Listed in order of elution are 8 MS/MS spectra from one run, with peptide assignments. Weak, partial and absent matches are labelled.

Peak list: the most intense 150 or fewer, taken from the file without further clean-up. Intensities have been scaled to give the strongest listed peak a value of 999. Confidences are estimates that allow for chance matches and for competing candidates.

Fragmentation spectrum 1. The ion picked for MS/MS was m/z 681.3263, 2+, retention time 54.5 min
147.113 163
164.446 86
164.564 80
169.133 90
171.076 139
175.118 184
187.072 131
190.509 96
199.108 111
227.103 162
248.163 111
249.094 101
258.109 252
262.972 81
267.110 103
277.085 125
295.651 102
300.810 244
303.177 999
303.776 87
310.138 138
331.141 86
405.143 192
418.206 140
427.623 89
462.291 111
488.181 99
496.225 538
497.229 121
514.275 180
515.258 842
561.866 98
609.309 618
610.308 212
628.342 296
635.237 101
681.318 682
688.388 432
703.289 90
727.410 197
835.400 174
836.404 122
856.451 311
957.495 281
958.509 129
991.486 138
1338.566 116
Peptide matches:
#1 AGEM(+15.99)TEVLPN(+0.98)QR (confidence 0.98)
Chemical formula: C55H92N16O22S
Calculated mass: 1360.6293 Da
Mass error: +6.4 ppm
Explained intensity: 48%
Bond coverage: 9 of 11
Peak assignments: 303.177 is y2; 515.258 is y4; 681.318 is precursor(2+); 856.451 is y7; 628.342 is y5; 957.495 is y8; 258.109 is b3; 727.410 is y6; 405.143 is b4; 175.118 is y1; 418.206 is y3; 187.072 is int(GE); 277.085 is int(EM(+15.99)); 635.237 is b6; 488.181 is b5-18

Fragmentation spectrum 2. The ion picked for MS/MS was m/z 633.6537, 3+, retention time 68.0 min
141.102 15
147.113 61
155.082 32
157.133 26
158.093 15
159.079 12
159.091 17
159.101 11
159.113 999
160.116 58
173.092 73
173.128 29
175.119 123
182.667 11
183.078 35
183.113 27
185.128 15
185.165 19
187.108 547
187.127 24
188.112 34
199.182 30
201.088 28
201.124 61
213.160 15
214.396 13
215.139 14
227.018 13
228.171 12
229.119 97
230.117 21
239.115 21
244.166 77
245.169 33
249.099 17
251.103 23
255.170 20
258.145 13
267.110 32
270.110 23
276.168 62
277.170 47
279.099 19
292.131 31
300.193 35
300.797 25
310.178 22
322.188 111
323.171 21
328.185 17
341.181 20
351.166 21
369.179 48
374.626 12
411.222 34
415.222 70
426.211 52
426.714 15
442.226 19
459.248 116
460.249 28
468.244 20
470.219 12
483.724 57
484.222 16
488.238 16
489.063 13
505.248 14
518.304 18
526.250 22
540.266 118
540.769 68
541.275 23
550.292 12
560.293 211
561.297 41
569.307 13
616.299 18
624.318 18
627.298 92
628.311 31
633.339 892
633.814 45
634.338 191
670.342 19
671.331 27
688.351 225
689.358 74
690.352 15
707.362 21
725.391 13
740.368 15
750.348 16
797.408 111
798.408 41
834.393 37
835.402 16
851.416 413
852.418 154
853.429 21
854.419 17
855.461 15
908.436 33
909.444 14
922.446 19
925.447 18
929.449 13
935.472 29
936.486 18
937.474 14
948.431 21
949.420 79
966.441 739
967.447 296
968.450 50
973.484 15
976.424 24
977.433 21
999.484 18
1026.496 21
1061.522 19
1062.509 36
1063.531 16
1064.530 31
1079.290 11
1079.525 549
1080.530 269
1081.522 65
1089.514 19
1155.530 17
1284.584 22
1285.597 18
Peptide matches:
#1 EASVVKEETQGITDTYK selected as M+1 (confidence 0.90)
Chemical formula: C81H132N20O32
Calculated mass: 1896.9317 Da
Explained intensity: 9%
Bond coverage: 12 of 16
Peak assignments: 797.408 is y7; 627.298 is y5; 173.092 is a2; 147.113 is y1; 369.179 is b4-18; 798.408 is y7 iso1; 183.078 is b2-18; 411.222 is y3; 908.436 is y8-17; 201.088 is b2; 270.110 is b3-18; 1284.584 is y11; 526.250 is y4; 310.178 is y2; 1026.496 is y9; 468.244 is b5-18; 1285.597 is y11 iso1; 925.447 is y8; 854.419 is b8-18; 1155.530 is y10; 973.484 is b9; 740.368 is y6; 909.444 is y8-17 iso1; 505.248 is y9-17(2+); 725.391 is b7-18

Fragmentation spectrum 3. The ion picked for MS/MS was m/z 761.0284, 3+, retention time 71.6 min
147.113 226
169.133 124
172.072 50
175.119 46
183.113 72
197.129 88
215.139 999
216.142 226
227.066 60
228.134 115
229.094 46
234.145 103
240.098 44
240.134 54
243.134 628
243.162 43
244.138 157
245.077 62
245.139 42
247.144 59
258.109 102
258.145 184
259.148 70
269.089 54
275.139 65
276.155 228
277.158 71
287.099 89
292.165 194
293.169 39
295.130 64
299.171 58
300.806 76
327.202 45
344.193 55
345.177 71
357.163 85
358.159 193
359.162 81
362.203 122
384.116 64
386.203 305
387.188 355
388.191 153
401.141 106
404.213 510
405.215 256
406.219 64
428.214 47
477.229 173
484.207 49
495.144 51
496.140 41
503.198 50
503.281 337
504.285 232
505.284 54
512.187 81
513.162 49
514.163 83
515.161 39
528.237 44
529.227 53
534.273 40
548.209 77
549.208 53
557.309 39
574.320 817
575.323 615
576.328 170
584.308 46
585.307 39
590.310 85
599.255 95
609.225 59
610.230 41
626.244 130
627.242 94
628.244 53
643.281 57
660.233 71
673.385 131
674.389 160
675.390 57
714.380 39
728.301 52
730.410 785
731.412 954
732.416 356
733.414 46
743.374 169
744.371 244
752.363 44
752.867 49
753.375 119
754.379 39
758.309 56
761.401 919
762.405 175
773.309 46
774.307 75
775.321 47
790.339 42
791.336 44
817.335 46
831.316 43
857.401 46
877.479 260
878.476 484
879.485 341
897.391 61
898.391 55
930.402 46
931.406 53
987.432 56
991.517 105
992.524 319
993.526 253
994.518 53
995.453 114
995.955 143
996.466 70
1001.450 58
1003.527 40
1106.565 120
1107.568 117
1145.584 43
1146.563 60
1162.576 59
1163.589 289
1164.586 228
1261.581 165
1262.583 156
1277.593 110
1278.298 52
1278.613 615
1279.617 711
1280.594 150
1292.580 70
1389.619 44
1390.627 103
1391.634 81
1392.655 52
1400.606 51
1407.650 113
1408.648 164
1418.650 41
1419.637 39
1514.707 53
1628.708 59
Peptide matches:
#1 YKPVC(+57.02)NQVEC(+57.02)HLYLN(+0.98)QSK (confidence 0.90)
Chemical formula: C99H153N27O31S2
Calculated mass: 2280.0667 Da
Mass error: -1.5 ppm
Explained intensity: 8%
Bond coverage: 10 of 17
Peak assignments: 147.113 is y1; 292.165 is b2; 477.229 is y4; 995.955 is y16(2+) iso1; 362.203 is y3; 753.375 is y6; 995.453 is y16(2+); 234.145 is y2; 590.310 is y5; 345.177 is y3-17; 1292.580 is y10; 275.139 is b2-17; 897.391 is y14(2+); 344.193 is y3-18; 1003.527 is y8; 754.379 is y6 iso1; 293.169 is b2 iso1

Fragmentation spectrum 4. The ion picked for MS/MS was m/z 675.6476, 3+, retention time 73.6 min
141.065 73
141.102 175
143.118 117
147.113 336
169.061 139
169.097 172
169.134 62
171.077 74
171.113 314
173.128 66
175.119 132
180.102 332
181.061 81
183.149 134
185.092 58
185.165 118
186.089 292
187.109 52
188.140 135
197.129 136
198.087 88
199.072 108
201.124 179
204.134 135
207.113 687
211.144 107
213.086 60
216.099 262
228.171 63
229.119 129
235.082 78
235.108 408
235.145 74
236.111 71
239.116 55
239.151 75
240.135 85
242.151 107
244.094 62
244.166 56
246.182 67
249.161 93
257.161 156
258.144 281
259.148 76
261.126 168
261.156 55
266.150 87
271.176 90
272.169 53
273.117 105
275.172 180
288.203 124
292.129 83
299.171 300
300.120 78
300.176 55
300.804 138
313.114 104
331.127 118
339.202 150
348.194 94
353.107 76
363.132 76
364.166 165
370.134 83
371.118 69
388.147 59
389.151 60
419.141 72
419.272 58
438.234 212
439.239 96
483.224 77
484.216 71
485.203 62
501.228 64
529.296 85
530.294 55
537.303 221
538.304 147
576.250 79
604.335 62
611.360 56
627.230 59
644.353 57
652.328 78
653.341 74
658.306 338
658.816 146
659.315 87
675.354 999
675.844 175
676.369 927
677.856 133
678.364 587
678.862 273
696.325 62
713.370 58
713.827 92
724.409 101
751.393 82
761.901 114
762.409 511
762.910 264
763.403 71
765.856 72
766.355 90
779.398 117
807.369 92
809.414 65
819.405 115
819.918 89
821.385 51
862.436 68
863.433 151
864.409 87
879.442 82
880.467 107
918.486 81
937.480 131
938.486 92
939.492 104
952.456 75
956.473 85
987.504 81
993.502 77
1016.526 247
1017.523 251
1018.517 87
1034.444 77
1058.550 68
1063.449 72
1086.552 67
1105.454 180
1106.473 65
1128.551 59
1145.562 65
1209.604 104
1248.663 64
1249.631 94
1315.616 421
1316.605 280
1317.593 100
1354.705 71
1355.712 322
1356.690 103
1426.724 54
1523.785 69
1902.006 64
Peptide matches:
#1 AYLM(+15.99)SQPLAYH(+57.02)TPDC(+57.02)GK (confidence 0.70)
Peak assignments: 207.113 is a2; 1315.616 is y11; 235.108 is b2; 658.306 is y11(2+); 147.113 is y1; 364.166 is y3; 339.202 is int(QPL); 204.134 is y2; 348.194 is b3; 713.827 is y12-17(2+); 807.369 is b7; 766.355 is y13(2+) iso1; 576.250 is y5; 1034.444 is y8; 363.132 is int(M(+15.99)SQ); 765.856 is y13(2+); 236.111 is b2 iso1; 187.109 is y2-17

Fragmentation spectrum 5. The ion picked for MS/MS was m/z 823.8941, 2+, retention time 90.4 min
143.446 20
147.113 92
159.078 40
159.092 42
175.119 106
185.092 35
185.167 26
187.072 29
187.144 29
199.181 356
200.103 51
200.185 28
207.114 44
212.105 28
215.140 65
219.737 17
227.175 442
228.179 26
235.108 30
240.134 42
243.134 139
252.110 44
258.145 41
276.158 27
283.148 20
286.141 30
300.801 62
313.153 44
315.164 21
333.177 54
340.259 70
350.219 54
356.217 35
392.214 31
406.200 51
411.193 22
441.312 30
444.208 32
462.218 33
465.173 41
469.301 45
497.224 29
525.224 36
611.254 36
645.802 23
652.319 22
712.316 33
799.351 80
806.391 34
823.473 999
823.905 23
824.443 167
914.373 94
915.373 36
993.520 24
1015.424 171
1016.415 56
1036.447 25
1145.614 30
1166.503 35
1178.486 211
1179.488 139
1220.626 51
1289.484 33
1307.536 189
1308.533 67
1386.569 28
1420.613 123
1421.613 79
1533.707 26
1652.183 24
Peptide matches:
#1 LLLEYTDSSYEE(+57.02)K (confidence 0.55)
#2 LLLEYTDSSYE(+57.02)EK (confidence 0.15)
Peak assignments for the leading candidate: 227.175 is b2; 199.181 is a2; 1178.486 is y9; 1307.536 is y10; 1015.424 is y8; 243.134 is int(LE); 1179.488 is y9 iso1; 1420.613 is y11; 914.373 is y7; 147.113 is y1; 799.351 is y6; 1421.613 is y11 iso1; 340.259 is b3; 1308.533 is y10 iso1; 215.140 is int(LE-28); 333.177 is y2; 406.200 is int(LEY); 469.301 is b4; 915.373 is y7 iso1; 356.217 is int(LLE); 712.316 is y5; 462.218 is y3; 444.208 is y3-18; 200.185 is a2 iso1; 228.179 is b2 iso1; 1533.707 is y12; 315.164 is y2-18

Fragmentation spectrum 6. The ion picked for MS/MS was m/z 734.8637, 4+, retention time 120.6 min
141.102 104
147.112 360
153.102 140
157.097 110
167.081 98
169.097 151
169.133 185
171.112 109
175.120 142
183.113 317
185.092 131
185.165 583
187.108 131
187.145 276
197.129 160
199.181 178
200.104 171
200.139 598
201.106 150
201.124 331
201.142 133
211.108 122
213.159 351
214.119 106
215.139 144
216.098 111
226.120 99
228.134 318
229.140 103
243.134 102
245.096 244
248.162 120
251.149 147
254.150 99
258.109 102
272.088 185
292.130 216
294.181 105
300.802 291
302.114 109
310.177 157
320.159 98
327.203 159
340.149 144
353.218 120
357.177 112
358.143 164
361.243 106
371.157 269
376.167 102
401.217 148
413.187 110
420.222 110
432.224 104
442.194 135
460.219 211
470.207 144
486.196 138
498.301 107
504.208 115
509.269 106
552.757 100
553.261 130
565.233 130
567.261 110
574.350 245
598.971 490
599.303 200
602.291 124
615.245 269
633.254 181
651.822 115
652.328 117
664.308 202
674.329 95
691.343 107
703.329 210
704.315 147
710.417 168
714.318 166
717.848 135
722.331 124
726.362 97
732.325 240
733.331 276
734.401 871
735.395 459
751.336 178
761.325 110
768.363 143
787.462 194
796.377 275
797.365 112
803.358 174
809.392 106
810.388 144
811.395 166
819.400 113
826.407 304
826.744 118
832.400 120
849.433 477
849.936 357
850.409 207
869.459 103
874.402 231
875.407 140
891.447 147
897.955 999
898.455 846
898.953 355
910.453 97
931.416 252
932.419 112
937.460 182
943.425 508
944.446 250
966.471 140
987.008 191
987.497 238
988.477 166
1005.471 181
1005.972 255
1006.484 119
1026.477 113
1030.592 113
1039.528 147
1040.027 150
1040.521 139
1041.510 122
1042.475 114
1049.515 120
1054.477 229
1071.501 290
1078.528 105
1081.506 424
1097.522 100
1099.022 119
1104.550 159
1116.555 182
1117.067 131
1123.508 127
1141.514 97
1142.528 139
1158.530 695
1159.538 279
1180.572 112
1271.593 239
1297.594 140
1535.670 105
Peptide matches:
#1 SGFPAPM(+15.99)GPPSVPPSFRPEDELEHLTK selected as M+1 (confidence 0.85)
Chemical formula: C132H199N33O41S
Calculated mass: 2934.4222 Da
Explained intensity: 23%
Bond coverage: 13 of 26
Peak assignments: 897.955 is y15(2+); 898.455 is y15(2+) iso1; 598.971 is y15(3+); 849.433 is y14(2+); 147.112 is y1; 849.936 is y14(2+) iso1; 898.953 is y15(2+) iso2; 733.331 is a8; 292.130 is b3; 460.219 is b5; 599.303 is y15(3+) iso1; 1116.555 is y20(2+); 1040.027 is y18(2+) iso1; 1039.528 is y18(2+); 704.315 is b7; 966.471 is y8-18; 1040.521 is y18(2+) iso2; 1117.067 is y20(2+) iso1; 1123.508 is b12-18; 248.162 is y2; 1042.475 is b11; 761.325 is b8; 498.301 is y4; 361.243 is y3; 432.224 is a5; 869.459 is y7; 1141.514 is b12

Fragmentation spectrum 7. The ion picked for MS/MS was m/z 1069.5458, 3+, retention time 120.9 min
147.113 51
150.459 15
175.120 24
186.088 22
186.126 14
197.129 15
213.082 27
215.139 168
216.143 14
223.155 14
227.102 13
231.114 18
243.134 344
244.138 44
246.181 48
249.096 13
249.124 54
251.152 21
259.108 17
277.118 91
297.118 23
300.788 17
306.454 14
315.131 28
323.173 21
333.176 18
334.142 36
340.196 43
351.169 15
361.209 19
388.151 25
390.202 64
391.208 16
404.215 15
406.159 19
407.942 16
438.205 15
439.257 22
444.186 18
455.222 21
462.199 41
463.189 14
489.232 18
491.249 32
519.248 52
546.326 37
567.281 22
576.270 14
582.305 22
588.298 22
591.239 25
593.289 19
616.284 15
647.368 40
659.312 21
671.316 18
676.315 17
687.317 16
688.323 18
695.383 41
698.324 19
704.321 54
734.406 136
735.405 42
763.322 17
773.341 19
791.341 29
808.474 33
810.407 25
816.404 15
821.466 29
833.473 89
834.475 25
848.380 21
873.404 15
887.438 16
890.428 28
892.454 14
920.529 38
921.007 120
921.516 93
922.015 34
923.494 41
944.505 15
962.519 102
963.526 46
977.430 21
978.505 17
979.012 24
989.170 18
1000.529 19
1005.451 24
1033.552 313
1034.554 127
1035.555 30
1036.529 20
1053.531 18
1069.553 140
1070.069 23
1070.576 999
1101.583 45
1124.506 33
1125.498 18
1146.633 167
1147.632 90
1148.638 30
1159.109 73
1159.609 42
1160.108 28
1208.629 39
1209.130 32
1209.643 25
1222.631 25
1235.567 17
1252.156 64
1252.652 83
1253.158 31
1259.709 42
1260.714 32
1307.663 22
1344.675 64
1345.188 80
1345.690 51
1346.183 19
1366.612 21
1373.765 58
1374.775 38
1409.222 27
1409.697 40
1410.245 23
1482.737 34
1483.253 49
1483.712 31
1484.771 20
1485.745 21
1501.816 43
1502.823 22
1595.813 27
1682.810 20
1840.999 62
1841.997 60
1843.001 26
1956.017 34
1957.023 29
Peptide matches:
#1 IEFEGQSVDFVDPNKQNLIAEVSTK(+57.02)DVK (confidence 0.90)
Chemical formula: C141H224N36O49
Calculated mass: 3205.6143 Da
Mass error: +0.4 ppm
Explained intensity: 64%
Bond coverage: 23 of 27
Peak assignments: 243.134 is b2; 1033.552 is y9; 215.139 is a2; 1146.633 is y10; 734.406 is y6; 1034.554 is y9 iso1; 921.007 is y16(2+); 962.519 is y8; 921.516 is y16(2+) iso1; 277.118 is int(EF); 1147.632 is y10 iso1; 833.473 is y7; 1252.652 is y22(2+) iso1; 1345.188 is y24(2+) iso1; 1159.109 is y20(2+); 390.202 is b3; 1252.156 is y22(2+); 1344.675 is y24(2+); 1840.999 is y16; 1841.997 is y16 iso1; 1373.765 is y12; 704.321 is b6; 249.124 is int(EF-28); 519.248 is b4; 147.113 is y1; 1345.690 is y24(2+) iso2; 246.181 is y2; 963.526 is y8 iso1; 1101.583 is y19(2+); 244.138 is b2 iso1; 340.196 is int(PNK); 1501.816 is y13; 1259.709 is y11; 735.405 is y6 iso1; 1159.609 is y20(2+) iso1; 462.199 is int(FEGQ); 695.383 is int(PNKQNL); 647.368 is y5; 1208.629 is y21(2+); 1374.775 is y12 iso1; 546.326 is y4; 334.142 is int(FEG); 1482.737 is y26(2+); 922.015 is y16(2+) iso2; 1956.017 is y17; 1260.714 is y11 iso1; 1209.130 is y21(2+) iso1; 491.249 is a4; 1253.158 is y22(2+) iso2; 1035.555 is y9 iso2; 1148.638 is y10 iso2; 1957.023 is y17 iso1; 791.341 is b7; 315.131 is int(EGQ); 890.428 is b8; 1160.108 is y20(2+) iso2; 1409.222 is y25(2+); 1843.001 is y16 iso2; 834.475 is y7 iso1; 388.151 is int(EFE-18); 1005.451 is b9; 979.012 is y17(2+) iso1; 297.118 is int(EGQ-18); 1307.663 is y23-17(2+); 186.088 is int(GQ); 1502.823 is y13 iso1; 455.222 is int(DPNK); 1366.612 is b12; 1484.771 is y13-17; 406.159 is int(EFE); 1346.183 is y24(2+) iso3; 773.341 is b7-18; 361.209 is y3; 489.232 is int(STK(+57.02)D); 259.108 is int(EF-18); 978.505 is y17(2+); 391.208 is b3 iso1; 873.404 is b8-17; 944.505 is y8-18; 576.270 is b5; 216.143 is a2 iso1

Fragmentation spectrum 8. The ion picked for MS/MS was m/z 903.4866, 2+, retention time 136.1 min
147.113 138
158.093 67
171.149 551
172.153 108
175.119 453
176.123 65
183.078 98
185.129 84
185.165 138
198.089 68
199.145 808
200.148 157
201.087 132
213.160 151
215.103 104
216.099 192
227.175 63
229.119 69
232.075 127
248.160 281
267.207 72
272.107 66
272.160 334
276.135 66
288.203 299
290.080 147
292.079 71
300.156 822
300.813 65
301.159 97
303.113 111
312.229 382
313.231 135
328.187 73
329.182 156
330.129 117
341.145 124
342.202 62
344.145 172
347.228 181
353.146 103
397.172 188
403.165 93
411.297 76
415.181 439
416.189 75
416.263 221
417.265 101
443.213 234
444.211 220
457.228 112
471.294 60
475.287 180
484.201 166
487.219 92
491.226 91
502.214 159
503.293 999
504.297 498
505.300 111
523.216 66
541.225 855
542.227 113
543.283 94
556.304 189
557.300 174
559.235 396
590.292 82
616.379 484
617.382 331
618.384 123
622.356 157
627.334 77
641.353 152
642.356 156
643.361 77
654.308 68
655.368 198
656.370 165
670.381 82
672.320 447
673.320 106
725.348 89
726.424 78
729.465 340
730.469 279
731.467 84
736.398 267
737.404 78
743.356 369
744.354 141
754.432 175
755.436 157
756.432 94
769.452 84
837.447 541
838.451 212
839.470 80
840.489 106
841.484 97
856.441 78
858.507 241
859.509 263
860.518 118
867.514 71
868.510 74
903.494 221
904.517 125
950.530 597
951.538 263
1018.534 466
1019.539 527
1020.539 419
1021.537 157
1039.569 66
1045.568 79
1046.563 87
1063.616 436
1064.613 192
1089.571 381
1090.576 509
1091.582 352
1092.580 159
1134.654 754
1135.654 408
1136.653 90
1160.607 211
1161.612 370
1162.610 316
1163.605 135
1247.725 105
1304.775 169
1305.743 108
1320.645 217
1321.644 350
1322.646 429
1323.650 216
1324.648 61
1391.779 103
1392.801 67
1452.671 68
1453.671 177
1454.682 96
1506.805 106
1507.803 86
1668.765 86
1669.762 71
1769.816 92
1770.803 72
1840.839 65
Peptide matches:
#1 (+27.99)-TAVDSGIALLTNFQVTK (confidence 0.60)
#2 T(+27.99)AVDSGIALLTNFQVTK (confidence 0.25)
Peak assignments for the leading candidate: 541.225 is b6-18; 300.156 is b3; 1134.654 is y10; 950.530 is y8; 837.447 is y7; 672.320 is b7; 415.181 is b4; 1063.616 is y9; 1135.654 is y10 iso1; 559.235 is b6; 743.356 is b8; 272.160 is a3; 248.160 is y2; 736.398 is y6; 951.538 is y8 iso1; 838.451 is y7 iso1; 1064.613 is y9 iso1; 397.172 is b4-18; 347.228 is y3; 475.287 is y4; 484.201 is b5-18; 502.214 is b5; 622.356 is y5; 329.182 is int(LTN); 744.354 is b8 iso1; 147.113 is y1; 201.087 is b2; 542.227 is b6-18 iso1; 673.320 is b7 iso1; 1506.805 is y14; 1247.725 is y11; 1391.779 is y13; 183.078 is b2-18; 301.159 is b3 iso1; 491.226 is int(TNFQ); 1136.653 is y10 iso2; 725.348 is b8-18; 1507.803 is y14 iso1; 856.441 is b9; 737.404 is y6 iso1; 411.297 is int(IALL); 654.308 is b7-18

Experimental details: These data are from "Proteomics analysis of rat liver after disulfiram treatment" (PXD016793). Organism: Rattus norvegicus. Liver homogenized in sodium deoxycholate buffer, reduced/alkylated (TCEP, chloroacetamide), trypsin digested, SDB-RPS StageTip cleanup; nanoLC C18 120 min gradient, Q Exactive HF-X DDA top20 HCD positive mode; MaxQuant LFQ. The sample: strain: Sprague-Dawley; material: liver; treatment: none (standard diet alone); dose: 0 mg/kg body weight; medium: standard diet; time: 12 weeks. Cleaved with trypsin. Dissociation method: HCD.